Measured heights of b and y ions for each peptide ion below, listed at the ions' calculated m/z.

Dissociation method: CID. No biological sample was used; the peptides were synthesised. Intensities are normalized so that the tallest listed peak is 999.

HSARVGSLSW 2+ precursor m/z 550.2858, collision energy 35
205.097 219 y1
225.098 189 b2
292.129 253 y2
296.135 15 b3
304.667 8 b6++
348.183 50 b7++
404.725 318 b8++
405.213 318 y3
438.240 32 y8++
448.241 999 b9++
452.236 92 b4
492.245 25 y4
608.326 63 b6
648.335 40 y6
695.358 65 b7
804.436 74 y7
808.442 305 b8
875.473 411 y8
895.474 236 b9
962.505 559 y9

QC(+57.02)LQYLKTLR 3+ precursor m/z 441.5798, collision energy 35
175.119 29 y1
195.129 3 y3++
259.176 108 y4++
288.203 33 y2
289.096 40 b2
315.719 106 y5++
389.251 188 y3
397.250 999 y6++
402.181 50 b3
461.279 784 y7++
467.744 7 b7++
517.346 7 y4
517.821 823 y8++
518.268 464 b8++
530.239 11 b4
574.810 46 b9++
597.837 85 y9++
630.430 37 y5
693.302 9 b5
793.493 17 y6
806.387 6 b6

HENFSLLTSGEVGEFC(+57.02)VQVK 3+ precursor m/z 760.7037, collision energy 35
237.158 5 y4++
246.181 47 y2
267.109 2 b2
308.130 4 b5++
317.173 50 y5++
374.240 136 y3
381.152 21 b3
390.707 44 y6++
421.214 45 b7++
455.229 26 y7++
471.738 38 b8++
473.308 139 y4
483.739 46 y8++
515.254 35 b9++
528.220 55 b4
533.273 153 y9++
543.764 21 b10++
608.286 258 b11++
626.306 77 y11++
633.339 238 y5
657.820 398 b12++
686.331 200 b13++
720.345 92 y13++
728.336 363 b6
776.887 51 y14++
780.407 253 y6
824.386 135 b15++
833.429 54 y15++
841.420 237 b7
876.945 25 y16++
909.450 276 y7
942.468 97 b8
950.480 67 y17++
953.936 306 b17++
966.471 740 y8
1007.501 59 y18++
1029.500 69 b9
1065.540 98 y9
1067.499 999 b19++
1072.022 32 y19++
1194.582 26 y10
1215.564 102 b11
1251.604 35 y11
1314.632 24 b12
1338.636 10 y12
1371.654 2 b13
1439.683 8 y13
1906.864 6 b17

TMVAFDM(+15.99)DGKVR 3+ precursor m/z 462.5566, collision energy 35
175.119 54 y1
230.156 6 y4++
233.095 201 b2
274.187 11 y2
332.164 90 b3
361.187 44 y6++
402.282 24 y3
403.201 54 b4
418.700 96 y7++
492.234 101 y8++
527.753 469 y9++
550.269 19 b5
577.287 999 y10++
606.275 20 b11++
642.807 39 y11++
665.296 16 b6
721.366 9 y6
812.332 1 b7
836.393 3 y7
983.461 1 y8
984.380 1 b9
1054.499 2 y9
1112.475 2 b10

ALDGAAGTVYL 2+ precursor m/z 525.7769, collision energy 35
185.128 170 b2
295.165 160 y2
300.155 248 b3
357.177 27 b4
394.234 204 y3
428.214 57 b5
495.281 149 y4
499.251 92 b6
552.303 14 y5
556.273 3 b7
623.340 11 y6
657.320 69 b8
694.377 15 y7
751.398 269 y8
756.389 228 b9
866.425 853 y9
919.452 999 b10
979.509 4 y10

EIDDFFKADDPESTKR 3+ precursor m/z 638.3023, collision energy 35
243.134 30 b2
303.214 23 y2
310.672 15 y5++
404.262 57 y3
448.213 4 b7++
473.188 36 b4
474.225 80 y8++
483.732 4 b8++
491.294 539 y4
541.245 8 b9++
598.759 14 b10++
620.256 339 b5
620.336 339 y5
647.285 279 b11++
647.325 279 y11++
717.389 286 y6
720.859 316 y12++
755.323 5 b13++
767.325 11 b6
778.373 199 y13++
805.846 5 b14++
832.416 65 y7
835.886 999 y14++
869.894 9 b15++
892.429 16 y15++
895.420 4 b7
947.443 25 y8
966.457 6 b8
1018.480 33 y9
1081.484 63 b9
1146.575 3 y10
1196.511 251 b10
1293.643 1 y11
1422.606 3 b12
1509.638 1 b13
1610.686 1 b14
1738.781 1 b15

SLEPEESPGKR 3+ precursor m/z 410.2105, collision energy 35
175.119 4 y1
180.621 1 y3++
201.123 202 b2
229.148 3 y4++
272.664 37 y5++
303.214 1 y2
330.166 103 b3
360.235 2 y3
401.706 10 y7++
427.219 1 b4
450.233 882 y8++
457.288 3 y4
514.754 999 y9++
527.756 1 b10++
544.320 3 y5
556.261 3 b5
571.296 13 y10++
673.363 5 y6
685.304 6 b6
772.336 1 b7
802.405 1 y7
899.458 1 y8

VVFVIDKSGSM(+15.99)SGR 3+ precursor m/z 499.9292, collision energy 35
175.119 9 y1
199.144 135 b2
232.140 3 y2
233.608 2 y4++
277.124 7 y5++
305.634 4 y6++
319.172 8 y3
346.213 61 b3
349.150 8 y7++
401.247 11 b7++
413.198 24 y8++
445.281 76 b4
466.208 11 y4
470.711 139 y9++
473.274 14 b9++
516.790 6 b10++
527.253 395 y10++
553.240 7 y5
558.365 33 b5
576.788 230 y11++
590.308 6 b11++
610.261 11 y6
650.322 999 y12++
662.334 3 b13++
673.392 7 b6
697.293 9 y7
699.856 35 y13++
801.487 6 b7
825.388 4 y8
888.519 3 b8
945.540 2 b9
1032.572 1 b10
1053.499 1 y10

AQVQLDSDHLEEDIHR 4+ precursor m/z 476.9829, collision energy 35
156.593 7 y2++
175.119 30 y1
180.768 1 y4+++
200.103 389 b2
213.135 183 y3++
270.648 9 y4++
299.171 112 b3
304.491 3 y7+++
312.178 67 y2
335.169 17 y5++
350.177 23 y8+++
388.520 9 y9+++
399.691 21 y6++
417.530 126 y10+++
425.262 31 y3
427.230 53 b4
455.872 163 y11+++
456.233 163 y7++
493.567 171 y12+++
497.733 5 b9++
524.762 76 y8++
536.253 316 y13+++
540.289 41 y4
540.314 41 b5
554.275 5 b10++
577.604 8 b15+++
582.276 14 y9++
611.962 27 y15+++
618.796 26 b11++
625.792 58 y10++
655.341 22 b6
669.331 18 y5
683.305 270 y11++
683.318 270 b12++
739.847 999 y12++
740.831 396 b13++
797.373 3 b14++
798.374 18 y6
803.876 67 y13++
853.411 1 y14++
857.400 5 b8
911.458 4 y7
994.459 1 b9
1048.517 1 y8
1107.543 1 b10

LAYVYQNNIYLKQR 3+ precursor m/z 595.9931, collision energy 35
175.119 1 y1
185.128 36 b2
216.140 1 y3++
272.682 1 y4++
303.178 32 y2
348.192 65 b3
354.214 8 y5++
410.756 3 y6++
431.272 2 y3
447.260 63 b4
467.777 7 y7++
524.799 39 y8++
544.357 4 y4
588.828 78 y9++
610.324 15 b5
670.359 628 y10++
707.420 4 y5
719.894 325 y11++
738.382 9 b6
742.401 2 b12++
801.425 999 y12++
806.430 3 b13++
820.504 2 y6
836.944 126 y13++
852.425 1 b7
934.547 1 y7
966.468 2 b8
1079.552 3 b9
1242.615 1 b10